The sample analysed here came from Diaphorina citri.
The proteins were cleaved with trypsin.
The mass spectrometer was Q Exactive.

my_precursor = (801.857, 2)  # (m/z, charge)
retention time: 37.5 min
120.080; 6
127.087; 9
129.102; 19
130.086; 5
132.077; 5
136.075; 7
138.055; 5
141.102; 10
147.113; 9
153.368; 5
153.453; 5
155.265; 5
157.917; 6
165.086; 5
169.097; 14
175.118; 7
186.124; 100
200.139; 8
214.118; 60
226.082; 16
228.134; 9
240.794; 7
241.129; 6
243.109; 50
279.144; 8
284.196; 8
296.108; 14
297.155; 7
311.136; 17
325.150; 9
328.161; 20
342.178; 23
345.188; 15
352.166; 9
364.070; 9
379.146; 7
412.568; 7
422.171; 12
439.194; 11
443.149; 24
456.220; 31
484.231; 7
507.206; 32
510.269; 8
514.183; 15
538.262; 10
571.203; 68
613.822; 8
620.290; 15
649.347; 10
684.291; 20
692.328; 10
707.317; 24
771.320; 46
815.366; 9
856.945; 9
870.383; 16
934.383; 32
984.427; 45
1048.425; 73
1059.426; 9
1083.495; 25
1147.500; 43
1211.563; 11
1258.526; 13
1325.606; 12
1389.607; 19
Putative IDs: {"NVNQVNYSIGAM[Oxidation]C[Methylthio]K": "99%"}
Modifications: oxidation on M12 and methylthio (MMTS) blocking on C13
Chemical formula: C65H107N19O22S3
Calculated mass: 1601.7000 Da
Bond coverage: 12 of 13
Observed mass: 1601.699 Da
Order not fixed by the main ion series: N1-V2
Peak annotations:
a2: 186.12
y9: 1048.43
y5: 571.20
b2: 214.12
NQ internal: 243.11
y7: 771.32
y9-CH4SO: 984.43
y10: 1147.50
y8: 934.38
y5-CH4SO: 507.21
b4: 456.22
y10-CH4SO: 1083.50
y3: 443.15
y7-CH4SO: 707.32
VNQ internal: 342.18
y6: 684.29
b3: 328.16
y12: 1389.61
y1-H2O: 129.10
b3-NH3: 311.14
y8-CH4SO: 870.38
y6-CH4SO: 620.29
y4: 514.18
y2: 296.11
y11-NH3: 1258.53
y12-CH4SO: 1325.61
b4-NH3: 439.19
b5-NH3: 538.26
QV internal: 228.13
b7-NH3: 815.37
y1: 147.11
QV-CO internal: 200.14
y3-CH4SO: 379.15
imm. Y: 136.08
y1-NH3: 130.09